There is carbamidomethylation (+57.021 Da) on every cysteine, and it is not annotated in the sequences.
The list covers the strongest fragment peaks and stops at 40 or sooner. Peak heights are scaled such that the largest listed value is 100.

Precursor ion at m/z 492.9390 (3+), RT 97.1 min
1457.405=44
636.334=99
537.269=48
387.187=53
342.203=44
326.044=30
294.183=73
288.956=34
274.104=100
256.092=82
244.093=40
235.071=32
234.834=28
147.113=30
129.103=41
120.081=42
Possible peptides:
  DSAIIDLIVDQFK: firm
PTMs: none; Intensity explained: 79%; Backbone bonds with an ion: 6 of 12; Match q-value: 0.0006
Annotation: y1 147.113, y2 294.183, y4 537.269, y5 636.334, b3 274.104, b4 387.187, y1-H2O 129.103, b3-H2O 256.092, int DQ 244.093, int IID 342.203, Imm-F 120.081

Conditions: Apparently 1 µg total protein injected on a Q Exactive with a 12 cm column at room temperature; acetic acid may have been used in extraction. The sample was digested using trypsin. Method used for fragmentation: HCD.